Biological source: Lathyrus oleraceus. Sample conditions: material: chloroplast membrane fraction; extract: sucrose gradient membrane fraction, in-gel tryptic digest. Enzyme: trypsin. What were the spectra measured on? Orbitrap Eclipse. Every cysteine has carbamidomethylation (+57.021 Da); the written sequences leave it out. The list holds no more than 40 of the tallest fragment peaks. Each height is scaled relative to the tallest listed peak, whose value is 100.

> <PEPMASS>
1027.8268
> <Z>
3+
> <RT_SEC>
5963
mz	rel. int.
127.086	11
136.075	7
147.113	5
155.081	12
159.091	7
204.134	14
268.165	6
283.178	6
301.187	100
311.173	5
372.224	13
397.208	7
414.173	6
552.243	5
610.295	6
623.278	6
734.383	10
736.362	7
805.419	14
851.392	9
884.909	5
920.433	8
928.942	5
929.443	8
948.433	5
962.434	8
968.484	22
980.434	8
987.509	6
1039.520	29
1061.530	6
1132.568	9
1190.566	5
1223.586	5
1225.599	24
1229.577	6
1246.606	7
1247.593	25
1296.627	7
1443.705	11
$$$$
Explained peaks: 127.086: a2, 136.075: immonium Y, 147.113: y1, 155.081: b2, 159.091: immonium W, 204.134: y2, 268.165: b3, 283.178: y3-H2O, 301.187: y3, 311.173: internal PVN, 372.224: y4, 397.208: b4, 414.173: internal NNNA, 610.295: internal PVNNNA, 734.383: y7, 805.419: y8, 884.909: b17-NH3²⁺, 920.433: b18-NH3²⁺, 928.942: b18²⁺, 929.443: b18²⁺ isotope, 948.433: b9, 968.484: y9, 1039.520: y10, 1061.530: b10, 1132.568: b11, 1225.599: y11, 1229.577: b12-H2O, 1247.593: b12, 1296.627: y12, 1443.705: b14
What it could be:
1) GPIEN[+0.9840]LADHLADPVNNNAWAYATNFAPGK - likely
Measured neutral mass: 3080.459 Da